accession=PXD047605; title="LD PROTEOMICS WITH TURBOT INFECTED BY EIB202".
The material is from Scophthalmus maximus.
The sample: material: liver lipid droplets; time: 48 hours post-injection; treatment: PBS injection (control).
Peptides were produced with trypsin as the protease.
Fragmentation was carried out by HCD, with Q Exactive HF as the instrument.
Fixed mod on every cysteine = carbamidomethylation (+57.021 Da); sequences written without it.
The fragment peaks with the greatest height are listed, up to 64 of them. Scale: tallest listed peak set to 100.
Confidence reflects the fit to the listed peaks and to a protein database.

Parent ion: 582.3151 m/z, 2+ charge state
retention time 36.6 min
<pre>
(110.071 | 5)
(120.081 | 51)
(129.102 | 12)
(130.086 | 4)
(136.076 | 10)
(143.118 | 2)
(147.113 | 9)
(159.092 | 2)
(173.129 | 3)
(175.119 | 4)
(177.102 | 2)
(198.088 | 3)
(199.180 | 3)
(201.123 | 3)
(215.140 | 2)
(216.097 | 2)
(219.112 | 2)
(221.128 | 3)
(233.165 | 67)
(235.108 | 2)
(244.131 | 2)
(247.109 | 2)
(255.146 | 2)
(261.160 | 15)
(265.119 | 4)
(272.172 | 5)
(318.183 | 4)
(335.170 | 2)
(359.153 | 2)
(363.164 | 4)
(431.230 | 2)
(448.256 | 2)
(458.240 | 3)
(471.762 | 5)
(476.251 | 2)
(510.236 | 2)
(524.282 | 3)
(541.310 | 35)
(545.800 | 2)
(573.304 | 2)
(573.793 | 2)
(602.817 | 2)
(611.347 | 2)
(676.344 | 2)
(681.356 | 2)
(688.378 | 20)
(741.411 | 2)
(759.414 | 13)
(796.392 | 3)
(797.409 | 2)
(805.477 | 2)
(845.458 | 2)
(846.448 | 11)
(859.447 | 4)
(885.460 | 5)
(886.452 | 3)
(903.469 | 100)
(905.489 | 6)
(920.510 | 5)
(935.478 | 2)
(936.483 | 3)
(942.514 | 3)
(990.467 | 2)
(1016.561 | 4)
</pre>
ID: FIGSAFPATPR
Probability correct: 0.99
Chemical formula: C55H82N14O14 | Monoisotopic mass: 1162.6135 Da | Error: +1.8 ppm | Share of listed intensity explained: 74% | Bonds covered: 8 of 10 | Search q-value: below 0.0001 | From protein: Uridylate-specific endoribonuclease (endou, A0A2U9BGM7) | Position in protein: 380-390
What each peak is:
120.081,immonium F
175.119,y1
198.088,int(GSA-H2O)
216.097,int(GSA)
219.112,int(AF)
233.165,a2
255.146,y2-NH3
261.160,b2
272.172,y2
318.183,b3
363.164,int(GSAF)
448.256,a5
458.240,b5-H2O
476.251,b5
524.282,y5-NH3
541.310,y5
573.304,parent-H2O++
688.378,y6
741.411,y7-H2O
759.414,y7
846.448,y8
885.460,y9-H2O
903.469,y9
1016.561,y10